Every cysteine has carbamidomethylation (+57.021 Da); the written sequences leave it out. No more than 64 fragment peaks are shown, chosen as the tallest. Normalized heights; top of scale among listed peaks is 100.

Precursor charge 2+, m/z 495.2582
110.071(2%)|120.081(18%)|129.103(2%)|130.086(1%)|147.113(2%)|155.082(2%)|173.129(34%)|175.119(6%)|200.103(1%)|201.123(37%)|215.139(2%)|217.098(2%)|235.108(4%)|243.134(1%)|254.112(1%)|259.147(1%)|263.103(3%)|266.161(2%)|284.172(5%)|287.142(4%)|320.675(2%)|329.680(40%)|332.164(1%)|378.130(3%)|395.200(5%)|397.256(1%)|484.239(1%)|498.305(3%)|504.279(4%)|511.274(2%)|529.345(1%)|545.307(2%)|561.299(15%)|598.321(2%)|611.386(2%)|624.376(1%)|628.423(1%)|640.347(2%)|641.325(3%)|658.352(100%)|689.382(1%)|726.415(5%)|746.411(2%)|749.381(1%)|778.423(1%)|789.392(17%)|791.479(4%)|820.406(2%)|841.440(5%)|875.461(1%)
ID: SLMPGSLER (confidence 99%)
Mods: none; Calculated mass: 988.5012 Da; Explained intensity: 75%; Neutral mass: 988.502 Da; Residues whose order the peaks leave open: S1-L2, S6-E8
Fragment ions:
  175.119 y1
  504.279 y4
  561.299 y5
  658.352 y6
  329.680 y6(2+)
  789.392 y7
  395.200 y7(2+)
  201.123 b2
  332.164 b3
  640.347 y6-18
  641.325 y6-17
  320.675 y6-18(2+)
  173.129 a2
  155.082 internal PG
  215.139 internal LE-28
  243.134 internal LE
  484.239 internal PGSLE

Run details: Recorded for this sample: run type: standard. Ions fragmented via HCD. Sample: chemically synthesised peptides.